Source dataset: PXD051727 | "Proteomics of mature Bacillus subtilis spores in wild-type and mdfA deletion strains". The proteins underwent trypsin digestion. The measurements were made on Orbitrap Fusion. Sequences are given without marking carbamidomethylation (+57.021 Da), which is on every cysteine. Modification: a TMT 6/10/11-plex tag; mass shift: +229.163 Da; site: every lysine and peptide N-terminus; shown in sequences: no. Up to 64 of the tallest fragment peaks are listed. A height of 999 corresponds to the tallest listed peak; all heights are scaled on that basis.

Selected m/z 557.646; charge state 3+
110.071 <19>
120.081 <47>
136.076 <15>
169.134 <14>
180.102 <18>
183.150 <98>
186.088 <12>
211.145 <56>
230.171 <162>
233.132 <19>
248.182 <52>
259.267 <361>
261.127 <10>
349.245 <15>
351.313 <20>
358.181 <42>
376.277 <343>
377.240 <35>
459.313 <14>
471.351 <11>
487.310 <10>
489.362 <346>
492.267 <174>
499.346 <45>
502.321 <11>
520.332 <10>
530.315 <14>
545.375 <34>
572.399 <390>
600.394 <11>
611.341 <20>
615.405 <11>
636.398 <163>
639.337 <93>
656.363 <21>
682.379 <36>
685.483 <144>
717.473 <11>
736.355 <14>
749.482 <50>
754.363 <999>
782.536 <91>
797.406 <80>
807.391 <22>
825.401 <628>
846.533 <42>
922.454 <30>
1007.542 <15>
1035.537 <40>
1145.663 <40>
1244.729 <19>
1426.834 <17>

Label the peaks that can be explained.
376.277 -> y1, 489.362 -> y2, 636.398 -> y3, 749.482 -> y4, 846.533 -> y5, 377.240 -> b1, 492.267 -> b2, 639.337 -> b3, 754.363 -> b4, 825.401 -> b5, 922.454 -> b6, 1035.537 -> b7, 471.351 -> y2-H2O, 572.399 -> y3-CH4SO, 685.483 -> y4-CH4SO, 782.536 -> y5-CH4SO, 736.355 -> b4-H2O, 807.391 -> b5-H2O, 349.245 -> a1, 611.341 -> a3, 797.406 -> a5, 1007.542 -> a7, 183.150 -> int PL-CO, 211.145 -> int PL, 233.132 -> int LM[+15.9949]-CO, 261.127 -> int LM[+15.9949], 358.181 -> int PLM[+15.9949], 120.081 -> imm F, 230.171 -> whole tag

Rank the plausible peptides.
FDFDAPLM[+15.9949]LK - near certain, 99%